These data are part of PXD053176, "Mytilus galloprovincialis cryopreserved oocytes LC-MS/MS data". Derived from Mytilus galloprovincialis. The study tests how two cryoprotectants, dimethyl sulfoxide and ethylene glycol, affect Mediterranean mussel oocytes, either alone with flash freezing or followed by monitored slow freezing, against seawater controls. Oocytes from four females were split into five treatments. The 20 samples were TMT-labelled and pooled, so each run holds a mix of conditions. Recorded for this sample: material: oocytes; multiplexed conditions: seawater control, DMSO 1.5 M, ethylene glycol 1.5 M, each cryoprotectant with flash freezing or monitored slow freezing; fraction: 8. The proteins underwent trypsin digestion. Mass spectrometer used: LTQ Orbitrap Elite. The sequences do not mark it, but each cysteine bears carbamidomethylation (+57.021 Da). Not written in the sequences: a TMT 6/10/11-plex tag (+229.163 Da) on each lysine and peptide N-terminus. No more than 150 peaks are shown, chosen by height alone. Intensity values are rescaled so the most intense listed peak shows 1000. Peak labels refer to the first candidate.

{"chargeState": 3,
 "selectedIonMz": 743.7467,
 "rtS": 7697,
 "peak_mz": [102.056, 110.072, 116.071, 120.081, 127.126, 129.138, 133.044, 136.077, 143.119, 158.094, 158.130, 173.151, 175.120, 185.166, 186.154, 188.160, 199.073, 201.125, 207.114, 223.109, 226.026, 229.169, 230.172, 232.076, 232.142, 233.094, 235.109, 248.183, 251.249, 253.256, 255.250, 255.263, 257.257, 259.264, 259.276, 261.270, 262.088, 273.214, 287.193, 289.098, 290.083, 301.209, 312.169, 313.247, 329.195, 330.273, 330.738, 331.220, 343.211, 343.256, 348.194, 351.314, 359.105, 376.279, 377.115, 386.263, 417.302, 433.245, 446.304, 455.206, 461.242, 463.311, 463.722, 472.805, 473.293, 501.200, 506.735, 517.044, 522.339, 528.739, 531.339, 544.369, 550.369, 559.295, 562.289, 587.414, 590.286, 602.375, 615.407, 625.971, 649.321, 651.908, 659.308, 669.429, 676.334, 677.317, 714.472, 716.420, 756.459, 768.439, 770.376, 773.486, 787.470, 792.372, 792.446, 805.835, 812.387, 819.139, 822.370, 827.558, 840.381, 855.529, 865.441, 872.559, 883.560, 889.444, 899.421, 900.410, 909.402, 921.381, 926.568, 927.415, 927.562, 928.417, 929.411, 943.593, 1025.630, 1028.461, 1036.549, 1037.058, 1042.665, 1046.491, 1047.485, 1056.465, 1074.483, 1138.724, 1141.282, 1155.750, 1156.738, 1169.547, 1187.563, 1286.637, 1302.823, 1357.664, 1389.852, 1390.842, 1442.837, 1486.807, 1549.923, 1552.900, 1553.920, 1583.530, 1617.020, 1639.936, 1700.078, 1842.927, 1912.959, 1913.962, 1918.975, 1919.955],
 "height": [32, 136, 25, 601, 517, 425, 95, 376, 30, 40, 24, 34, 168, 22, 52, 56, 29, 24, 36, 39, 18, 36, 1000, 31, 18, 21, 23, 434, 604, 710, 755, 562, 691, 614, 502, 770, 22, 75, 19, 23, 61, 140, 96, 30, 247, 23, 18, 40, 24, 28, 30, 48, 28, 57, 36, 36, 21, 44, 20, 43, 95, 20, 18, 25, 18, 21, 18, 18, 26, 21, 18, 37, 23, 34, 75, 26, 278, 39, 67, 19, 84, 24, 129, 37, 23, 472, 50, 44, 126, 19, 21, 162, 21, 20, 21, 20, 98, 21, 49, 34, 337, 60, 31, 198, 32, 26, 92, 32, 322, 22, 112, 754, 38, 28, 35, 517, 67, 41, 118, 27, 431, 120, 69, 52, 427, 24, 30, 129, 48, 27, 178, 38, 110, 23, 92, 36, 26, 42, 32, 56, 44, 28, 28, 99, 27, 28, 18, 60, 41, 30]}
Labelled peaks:
175.12,y1
232.14,y2
329.20,y3
773.49,y5
872.56,y6
943.59,y7
1042.67,y8
1155.75,y9
1302.82,y10
651.91,y10++
1389.85,y11
1639.94,y13
301.21,b1
461.24,b2
590.29,b3
677.32,b4
840.38,b5
927.42,b6
1074.48,b7
1187.56,b8
1286.64,b9
1357.66,b10
158.09,y1-NH3
312.17,y3-NH3
669.43,y4-NH3
756.46,y5-NH3
855.53,y6-NH3
926.57,y7-NH3
1025.63,y8-NH3
1138.72,y9-NH3
659.31,b4-H2O
822.37,b5-H2O
909.40,b6-H2O
1056.47,b7-H2O
1169.55,b8-H2O
273.21,a1
433.25,a2
562.29,a3
649.32,a4
812.39,a5
899.42,a6
1046.49,a7
207.11,SF-CO internal
235.11,SF internal
262.09,CE-CO internal
290.08,CE internal
348.19,SFL internal
359.11,CES-H2O internal
377.12,CES internal
544.37,VSK internal
615.41,AVSK internal
102.06,imm E
120.08,imm F
133.04,imm C(cam)
136.08,imm Y
230.17,cleaved tag
127.13,tag reporter
129.14,tag reporter
928.42,b6 M+1
Possible peptides:
#1 ACESYSFLVAVSKPGR [0.99]
PTMs: only the fixed ones | Theoretical neutral mass: 2228.2029 Da | Matched intensity: 55% | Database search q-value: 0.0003 | Residues the ladder does not order: S12-K13